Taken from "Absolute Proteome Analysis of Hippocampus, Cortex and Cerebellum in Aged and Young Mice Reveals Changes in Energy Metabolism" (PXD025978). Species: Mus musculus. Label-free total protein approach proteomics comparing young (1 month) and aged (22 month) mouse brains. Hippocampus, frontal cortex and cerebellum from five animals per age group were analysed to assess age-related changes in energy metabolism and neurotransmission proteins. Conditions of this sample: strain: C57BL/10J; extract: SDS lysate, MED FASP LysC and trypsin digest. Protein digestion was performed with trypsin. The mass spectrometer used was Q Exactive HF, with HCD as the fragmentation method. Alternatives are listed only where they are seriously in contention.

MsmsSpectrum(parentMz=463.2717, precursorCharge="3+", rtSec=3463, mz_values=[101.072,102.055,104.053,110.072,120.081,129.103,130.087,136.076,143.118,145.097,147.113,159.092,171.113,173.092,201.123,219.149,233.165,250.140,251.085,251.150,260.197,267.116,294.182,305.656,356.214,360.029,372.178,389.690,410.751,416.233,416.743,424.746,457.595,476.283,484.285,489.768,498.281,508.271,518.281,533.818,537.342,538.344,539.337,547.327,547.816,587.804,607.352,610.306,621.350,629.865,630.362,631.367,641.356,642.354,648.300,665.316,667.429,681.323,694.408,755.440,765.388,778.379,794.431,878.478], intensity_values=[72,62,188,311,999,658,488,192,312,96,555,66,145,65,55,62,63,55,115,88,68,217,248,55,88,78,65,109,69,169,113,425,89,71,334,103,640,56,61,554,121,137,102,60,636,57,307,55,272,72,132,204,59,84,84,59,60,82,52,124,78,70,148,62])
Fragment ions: [(147.113, "y1"), (294.182, "y2"), (356.214, "b6++"), (424.746, "b7++"), (498.281, "b8++"), (547.816, "b9++"), (621.350, "b10++"), (129.103, "y1-H2O"), (130.087, "y1-NH3"), (416.233, "b7-NH3++"), (489.768, "b8-NH3++"), (457.595, "parent-NH3+++"), (251.150, "internal LH"), (110.072, "immonium H"), (120.081, "immonium F")]
Call: (ac)-ATRRALHFVFK (near certain, 98%)
Modifications: acetylation on the N-terminus; Monoisotopic mass: 1386.7884 Da; Mass error: +3.5 ppm; Intensity explained: 51%; Bond coverage: 5 of 10